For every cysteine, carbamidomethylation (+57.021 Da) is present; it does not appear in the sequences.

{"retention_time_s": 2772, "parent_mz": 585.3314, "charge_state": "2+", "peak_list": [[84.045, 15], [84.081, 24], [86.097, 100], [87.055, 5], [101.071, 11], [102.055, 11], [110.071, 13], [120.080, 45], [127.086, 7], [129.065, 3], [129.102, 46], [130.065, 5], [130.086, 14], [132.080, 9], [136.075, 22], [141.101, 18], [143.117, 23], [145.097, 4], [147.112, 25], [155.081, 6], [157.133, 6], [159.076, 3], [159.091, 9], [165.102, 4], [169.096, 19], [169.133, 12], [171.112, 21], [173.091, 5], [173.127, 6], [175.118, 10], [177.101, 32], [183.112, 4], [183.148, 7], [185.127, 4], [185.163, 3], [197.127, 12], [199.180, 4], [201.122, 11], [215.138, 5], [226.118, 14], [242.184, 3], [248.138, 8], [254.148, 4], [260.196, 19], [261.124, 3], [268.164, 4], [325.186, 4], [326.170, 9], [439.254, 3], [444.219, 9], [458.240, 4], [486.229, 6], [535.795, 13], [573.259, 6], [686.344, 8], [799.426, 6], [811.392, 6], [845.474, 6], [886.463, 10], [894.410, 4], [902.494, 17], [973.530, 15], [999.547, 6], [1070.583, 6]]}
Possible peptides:
1. VPAGPYPIDLK (99%)
Modifications: none
Formula: C56H88N12O15
Monoisotopic mass: 1168.6492 Da
Precursor error: -0.8 ppm
Share of listed intensity explained: 48%
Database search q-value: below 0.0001
Source protein: Uncharacterized protein (PHATRDRAFT_49509, B7GAU8)
Organism: Phaeodactylum tricornutum
Observed mass: 1168.648 Da
Order not shown by the fragments: P5-D9
Fragment matches: 84.081 (Imm-K-NH3); 86.097 (Imm-L/I); 129.102 (y1-H2O); 130.086 (y1-NH3); 136.075 (Imm-Y); 147.112 (y1); 169.133 (a2); 197.127 (b2); 226.118 (int PAG); 242.184 (y2-H2O); 260.196 (y2); 268.164 (b3); 325.186 (b4); 326.170 (int PID); 439.254 (int PIDL); 486.229 (int PAGPY); 535.795 (y10^2); 845.474 (y7); 902.494 (y8); 973.530 (y9); 1070.583 (y10)

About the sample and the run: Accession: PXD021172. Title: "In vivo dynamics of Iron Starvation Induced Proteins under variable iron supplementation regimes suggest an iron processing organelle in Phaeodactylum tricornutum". The specimen is from Phaeodactylum tricornutum. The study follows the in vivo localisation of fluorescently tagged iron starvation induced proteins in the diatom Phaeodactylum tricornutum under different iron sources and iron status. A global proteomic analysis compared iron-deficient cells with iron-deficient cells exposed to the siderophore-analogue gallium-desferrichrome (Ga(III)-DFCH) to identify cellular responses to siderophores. Experimental condition: material: cells. Protease used: trypsin. Spectrometer: Q Exactive Plus.